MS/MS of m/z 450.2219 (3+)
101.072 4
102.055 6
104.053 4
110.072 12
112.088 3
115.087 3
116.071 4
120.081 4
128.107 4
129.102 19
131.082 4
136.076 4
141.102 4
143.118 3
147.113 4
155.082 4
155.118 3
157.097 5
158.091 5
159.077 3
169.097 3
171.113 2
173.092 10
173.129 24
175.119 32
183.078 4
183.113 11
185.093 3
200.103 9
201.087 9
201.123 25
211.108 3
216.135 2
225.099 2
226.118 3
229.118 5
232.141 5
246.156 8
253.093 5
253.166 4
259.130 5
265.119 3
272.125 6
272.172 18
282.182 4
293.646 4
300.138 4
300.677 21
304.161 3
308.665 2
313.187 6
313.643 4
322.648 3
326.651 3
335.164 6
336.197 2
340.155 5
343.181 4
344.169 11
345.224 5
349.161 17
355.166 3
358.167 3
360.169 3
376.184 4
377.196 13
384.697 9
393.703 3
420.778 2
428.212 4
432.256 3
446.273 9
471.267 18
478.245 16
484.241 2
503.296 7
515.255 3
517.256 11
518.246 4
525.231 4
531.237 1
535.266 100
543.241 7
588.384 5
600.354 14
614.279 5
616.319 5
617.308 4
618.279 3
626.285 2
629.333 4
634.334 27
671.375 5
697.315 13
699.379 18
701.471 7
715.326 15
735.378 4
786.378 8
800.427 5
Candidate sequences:
#1 PSKDDATVGTMAR, very high
Modified residues: none | Molecular formula: C54H93N17O21S | Intensity explained: 53% | Bonds covered: 11 of 12 | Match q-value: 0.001 | Source protein: Aminotransferase, class I (MXAN_0531, Q1DEX3) | Residues: 12-24 | Protein's organism: Myxococcus xanthus | Measured neutral mass: 1347.644 Da | Residues the ladder does not order: P1-S2
Assignments: imm(M) = 104.053, imm(R-NH3) = 112.088, internal GT-CO = 131.082, internal AT-H2O = 155.082, b3++ = 157.097, y1-NH3 = 158.091, internal GT = 159.077, internal AT = 173.092, internal TV-CO = 173.129, y1 = 175.119, internal TV-H2O = 183.113, b2 = 185.093, internal TV = 201.123, internal SK = 216.135, y2 = 246.156, y5-H2O++ = 259.130, b5++ = 272.125, y6-H2O++ = 308.665, b3 = 313.187, b7-H2O++ = 349.161, b7++ = 358.167, y3-NH3 = 360.169, y3 = 377.196, b4 = 428.212, y4 = 478.245, y5-H2O = 517.256, b5-H2O = 525.231, y5 = 535.266, b5 = 543.241, b6 = 614.279, y6-H2O = 616.319, y6-NH3 = 617.308, y6 = 634.334, b7-H2O = 697.315, b7 = 715.326, y7 = 735.378

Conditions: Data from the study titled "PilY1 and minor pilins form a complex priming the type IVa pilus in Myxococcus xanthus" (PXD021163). The sample originates from Myxococcus xanthus DK 1622. Cells lysed in 2% SLS at 95 °C, reduced (TCEP), alkylated (iodoacetamide), acetone precipitated, trypsin digested, C18 desalted; nanoLC C18 120 min gradient on Q Exactive Plus, data-dependent MS/MS, label-free quantification (iBAQ). The sample: strain: DK1622 derivative. Proteolytic enzyme: trypsin.